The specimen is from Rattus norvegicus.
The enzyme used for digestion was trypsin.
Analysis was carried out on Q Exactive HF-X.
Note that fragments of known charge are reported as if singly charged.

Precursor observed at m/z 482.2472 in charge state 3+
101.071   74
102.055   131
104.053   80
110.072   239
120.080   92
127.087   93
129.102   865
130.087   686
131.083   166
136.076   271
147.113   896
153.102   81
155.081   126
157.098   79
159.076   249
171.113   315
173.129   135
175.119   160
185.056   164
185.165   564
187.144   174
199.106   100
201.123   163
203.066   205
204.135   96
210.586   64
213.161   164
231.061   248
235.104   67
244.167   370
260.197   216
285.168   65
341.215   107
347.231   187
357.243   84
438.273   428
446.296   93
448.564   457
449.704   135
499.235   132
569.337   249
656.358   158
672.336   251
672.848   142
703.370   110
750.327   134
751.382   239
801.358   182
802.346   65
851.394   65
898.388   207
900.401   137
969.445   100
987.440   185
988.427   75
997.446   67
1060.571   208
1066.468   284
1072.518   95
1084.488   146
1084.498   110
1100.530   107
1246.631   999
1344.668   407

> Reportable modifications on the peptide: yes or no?
The answer is no.

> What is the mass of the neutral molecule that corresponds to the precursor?
1443.720 Da, found by subtracting 1.00728 from the m/z and multiplying the difference by 3.

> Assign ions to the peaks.
102.055 E immonium | 129.102 y1-H2O+ | 130.087 y1-NH3+ | 147.113 y1+ | 171.113 a2+ | 199.106 b2+ | 260.197 y2+ | 347.231 y3+ | 446.296 y4+ | 448.564 y12+++ | 672.336 y12++ | 1060.571 y9+ | 1246.631 y11+

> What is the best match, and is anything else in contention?
TPGEEREAEVSLK
Reliability: very strong, 99%
Also possible: none